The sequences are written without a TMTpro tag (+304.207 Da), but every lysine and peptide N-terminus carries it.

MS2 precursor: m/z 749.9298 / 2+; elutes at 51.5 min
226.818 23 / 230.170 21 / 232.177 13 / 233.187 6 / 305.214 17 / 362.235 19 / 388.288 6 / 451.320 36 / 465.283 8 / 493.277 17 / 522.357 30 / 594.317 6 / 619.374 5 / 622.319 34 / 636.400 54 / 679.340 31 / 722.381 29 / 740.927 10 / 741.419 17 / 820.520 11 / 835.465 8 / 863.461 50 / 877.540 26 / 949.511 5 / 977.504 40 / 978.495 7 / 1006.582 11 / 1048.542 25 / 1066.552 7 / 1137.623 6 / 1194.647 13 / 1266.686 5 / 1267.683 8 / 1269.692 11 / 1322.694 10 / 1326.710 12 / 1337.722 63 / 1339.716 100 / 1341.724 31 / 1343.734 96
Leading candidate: GMEGAINAK - 0.99
Elemental formula: C52[13C]14H113N13[15N]4O19S | Theoretical neutral mass: 1497.8470 Da | Precursor mass error: -1.3 ppm | Share of listed intensity explained: 50% | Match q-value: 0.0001 | Neutral mass: 1497.845 Da
Identified fragments:
* 305.214 = whole tag
* 362.235 = b1
* 451.320 = y1
* 465.283 = a2
* 493.277 = b2
* 522.357 = y2
* 619.374 = y3-17
* 622.319 = b3
* 636.400 = y3
* 679.340 = b4
* 740.927 = precursor-18(2+)
* 741.419 = precursor-17(2+)
* 820.520 = y5
* 835.465 = a6
* 863.461 = b6
* 877.540 = y6
* 949.511 = a7
* 977.504 = b7
* 1006.582 = y7
* 1048.542 = b8
* 1137.623 = y8

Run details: Digestion: trypsin. The instrument in this experiment was Orbitrap Fusion Lumos.